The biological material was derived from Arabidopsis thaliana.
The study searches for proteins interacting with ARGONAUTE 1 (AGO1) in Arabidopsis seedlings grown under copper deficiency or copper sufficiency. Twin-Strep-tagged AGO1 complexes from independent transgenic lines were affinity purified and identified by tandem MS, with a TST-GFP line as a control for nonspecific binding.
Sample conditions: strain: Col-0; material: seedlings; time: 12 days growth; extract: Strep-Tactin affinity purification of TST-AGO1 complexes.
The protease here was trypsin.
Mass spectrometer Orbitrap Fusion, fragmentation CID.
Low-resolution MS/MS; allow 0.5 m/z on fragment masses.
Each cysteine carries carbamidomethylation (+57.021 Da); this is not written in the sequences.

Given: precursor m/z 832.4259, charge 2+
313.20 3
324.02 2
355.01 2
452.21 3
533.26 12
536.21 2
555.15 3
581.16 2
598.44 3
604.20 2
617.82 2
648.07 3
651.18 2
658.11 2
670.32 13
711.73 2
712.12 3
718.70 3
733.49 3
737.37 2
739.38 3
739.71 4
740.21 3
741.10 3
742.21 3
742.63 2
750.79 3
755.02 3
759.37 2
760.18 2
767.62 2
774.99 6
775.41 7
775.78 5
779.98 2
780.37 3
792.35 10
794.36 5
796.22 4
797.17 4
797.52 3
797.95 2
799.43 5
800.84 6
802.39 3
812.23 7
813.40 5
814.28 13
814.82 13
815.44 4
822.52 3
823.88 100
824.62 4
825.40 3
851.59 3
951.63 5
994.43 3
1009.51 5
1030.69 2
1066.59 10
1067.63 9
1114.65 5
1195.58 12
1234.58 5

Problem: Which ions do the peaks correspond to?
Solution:
533.26	y5
670.32	y6 +H
799.43	y7 +E
1009.51	y9 +PL
1066.59	y10 +G
1195.58	y11 +E
994.43	b10
452.21	b5-NH3
1114.65	b11-NH3
823.88	precursor-H2O++
1067.63	y10 isotope

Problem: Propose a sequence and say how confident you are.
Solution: QLGAVEGPLEHPSSSR - almost certain, 99%